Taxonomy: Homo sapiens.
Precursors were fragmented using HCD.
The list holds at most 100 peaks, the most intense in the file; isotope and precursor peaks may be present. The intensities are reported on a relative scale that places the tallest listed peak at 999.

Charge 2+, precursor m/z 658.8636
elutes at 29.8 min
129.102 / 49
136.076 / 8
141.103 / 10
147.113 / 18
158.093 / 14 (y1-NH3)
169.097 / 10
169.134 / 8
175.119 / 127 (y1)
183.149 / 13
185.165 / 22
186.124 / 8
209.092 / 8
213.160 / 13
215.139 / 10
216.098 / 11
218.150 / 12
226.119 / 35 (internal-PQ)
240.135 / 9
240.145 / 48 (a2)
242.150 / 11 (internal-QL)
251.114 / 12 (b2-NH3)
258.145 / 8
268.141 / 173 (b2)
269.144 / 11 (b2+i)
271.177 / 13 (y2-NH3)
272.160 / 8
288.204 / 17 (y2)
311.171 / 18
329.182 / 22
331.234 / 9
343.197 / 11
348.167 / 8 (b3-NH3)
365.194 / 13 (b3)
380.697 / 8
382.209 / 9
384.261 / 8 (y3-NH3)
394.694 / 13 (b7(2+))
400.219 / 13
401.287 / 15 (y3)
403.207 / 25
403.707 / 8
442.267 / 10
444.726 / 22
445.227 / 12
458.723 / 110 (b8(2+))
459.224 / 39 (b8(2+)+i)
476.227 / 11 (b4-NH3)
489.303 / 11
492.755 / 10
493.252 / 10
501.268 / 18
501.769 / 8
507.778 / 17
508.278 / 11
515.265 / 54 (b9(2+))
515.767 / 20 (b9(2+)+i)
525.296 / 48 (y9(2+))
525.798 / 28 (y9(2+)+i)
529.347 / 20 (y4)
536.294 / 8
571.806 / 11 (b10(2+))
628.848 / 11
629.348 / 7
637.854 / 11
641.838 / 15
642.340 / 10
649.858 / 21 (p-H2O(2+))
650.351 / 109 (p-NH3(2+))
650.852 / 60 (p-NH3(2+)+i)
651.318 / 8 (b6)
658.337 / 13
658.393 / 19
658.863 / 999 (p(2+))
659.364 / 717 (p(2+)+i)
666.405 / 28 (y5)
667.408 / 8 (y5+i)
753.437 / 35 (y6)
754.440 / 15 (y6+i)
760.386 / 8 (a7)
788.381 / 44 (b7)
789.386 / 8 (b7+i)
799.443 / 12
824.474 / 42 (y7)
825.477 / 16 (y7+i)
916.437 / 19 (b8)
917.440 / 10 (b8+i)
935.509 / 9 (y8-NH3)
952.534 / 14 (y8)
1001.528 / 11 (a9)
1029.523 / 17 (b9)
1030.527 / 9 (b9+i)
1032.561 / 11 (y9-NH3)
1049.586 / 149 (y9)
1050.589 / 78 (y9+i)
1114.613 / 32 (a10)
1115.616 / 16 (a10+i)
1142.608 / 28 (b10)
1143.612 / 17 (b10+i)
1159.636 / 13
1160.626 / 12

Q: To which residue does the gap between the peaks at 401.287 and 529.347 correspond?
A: For a gap of 128.060, the match is glutamine (Q), with residue mass 128.059.

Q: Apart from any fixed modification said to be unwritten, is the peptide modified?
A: Yes, the peptide is modified: cyclisation to pyroglutamate on the N-terminus.

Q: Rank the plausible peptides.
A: [Gln->pyro-Glu]-QRPQASHQLLR
Match confidence: secure, 99%
Alternative assignments: -

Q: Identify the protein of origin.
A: Uroporphyrinogen decarboxylase (UROD, P06132), residues 183 to 193.